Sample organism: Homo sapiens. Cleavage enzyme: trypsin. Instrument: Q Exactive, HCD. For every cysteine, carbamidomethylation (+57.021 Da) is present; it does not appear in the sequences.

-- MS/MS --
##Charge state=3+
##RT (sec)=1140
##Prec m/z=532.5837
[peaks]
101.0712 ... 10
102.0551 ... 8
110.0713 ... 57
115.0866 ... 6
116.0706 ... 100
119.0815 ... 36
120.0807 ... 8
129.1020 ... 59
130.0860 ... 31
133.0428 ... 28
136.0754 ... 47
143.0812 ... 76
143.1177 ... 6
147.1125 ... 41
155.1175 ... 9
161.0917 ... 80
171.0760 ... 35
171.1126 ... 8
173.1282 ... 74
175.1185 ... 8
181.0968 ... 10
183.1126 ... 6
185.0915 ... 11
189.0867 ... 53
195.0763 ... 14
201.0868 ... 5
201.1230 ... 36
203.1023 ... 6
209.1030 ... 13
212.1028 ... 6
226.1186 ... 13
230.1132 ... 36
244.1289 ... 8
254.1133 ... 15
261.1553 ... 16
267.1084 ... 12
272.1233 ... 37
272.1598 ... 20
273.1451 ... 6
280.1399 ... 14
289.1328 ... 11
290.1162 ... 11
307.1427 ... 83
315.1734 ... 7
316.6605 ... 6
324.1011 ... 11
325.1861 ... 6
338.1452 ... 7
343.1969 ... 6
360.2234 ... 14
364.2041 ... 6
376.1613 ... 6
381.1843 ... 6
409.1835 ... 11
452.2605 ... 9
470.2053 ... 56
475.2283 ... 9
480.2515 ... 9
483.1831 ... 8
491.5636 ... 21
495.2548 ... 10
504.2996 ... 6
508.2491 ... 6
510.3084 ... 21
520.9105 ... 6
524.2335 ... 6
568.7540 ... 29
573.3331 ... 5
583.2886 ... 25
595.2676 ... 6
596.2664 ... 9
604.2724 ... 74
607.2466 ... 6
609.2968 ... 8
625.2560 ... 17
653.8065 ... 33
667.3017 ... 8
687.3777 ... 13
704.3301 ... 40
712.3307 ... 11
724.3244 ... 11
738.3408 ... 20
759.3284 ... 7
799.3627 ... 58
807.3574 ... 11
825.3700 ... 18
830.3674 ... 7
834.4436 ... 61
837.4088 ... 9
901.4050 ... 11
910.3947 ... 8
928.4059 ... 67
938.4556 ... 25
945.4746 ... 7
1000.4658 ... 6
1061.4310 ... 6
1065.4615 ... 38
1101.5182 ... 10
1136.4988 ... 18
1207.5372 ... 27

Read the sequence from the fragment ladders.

The precursor, m/z 532.5837 with charge state 3+, has neutral mass 1594.729 Da.

For the y series, read from the C-terminus and start from water plus a proton (19.018):
y1 147.1125: +128.0947 = K
y2 307.1427: +160.0302 = C(+57.02)
y3 470.2053: +163.0626 = Y
y4 583.2886: +113.0833 = L/I
y5 712.3307: +129.0421 = E
y6 799.3627: +87.0320 = S
y7 928.4059: +129.0432 = E
y8 1065.4615: +137.0556 = H
y9 1136.4988: +71.0373 = A
y10 1207.5372: +71.0384 = A
Delta mass, final y ion to intact peptide (MH+): 388.20 = a gap, not read here

Together the steps give [388.20]AAHESELYCK, with each open stretch written as its mass. Read L as L or I.

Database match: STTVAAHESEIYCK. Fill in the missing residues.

Gap 388.20 -> STTV (388.196)
Whole peptide: calculated 1594.730 Da, measured 1594.729.

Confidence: confident, 99%
Peak identities: 102.0551 -> imm. E, 110.0713 -> imm. H, 115.0866 -> AA-CO internal, 129.1020 -> y1-H2O, 130.0860 -> y1-NH3, 133.0428 -> imm. C(cam), 136.0754 -> imm. Y, 143.0812 -> AA internal, 143.1177 -> VA-CO internal, 147.1125 -> y1, 161.0917 -> a2, 171.0760 -> b2-H2O, 171.1126 -> VA internal, 173.1282 -> TV-CO internal, 183.1126 -> TV-H2O internal, 185.0915 -> TT-H2O internal, 189.0867 -> b2, 201.1230 -> TV internal, 203.1023 -> TT internal, 209.1030 -> AH internal, 267.1084 -> HE internal, 272.1233 -> b3-H2O, 272.1598 -> TVA internal, 280.1399 -> AAH internal, 289.1328 -> y2-H2O, 290.1162 -> y2-NH3, 307.1427 -> y2, 324.1011 -> YC internal, 338.1452 -> AHE internal, 343.1969 -> TVAA internal, 409.1835 -> AAHE internal, 470.2053 -> y3, 483.1831 -> HESE internal, 524.2335 -> y8-H2O^2, 568.7540 -> y9^2, 583.2886 -> y4, 595.2676 -> y10-H2O^2, 604.2724 -> y10^2, 653.8065 -> y11^2, 704.3301 -> y12^2, 712.3307 -> y5, 799.3627 -> y6, 910.3947 -> y7-H2O, 928.4059 -> y7, 1065.4615 -> y8, 1136.4988 -> y9, 1207.5372 -> y10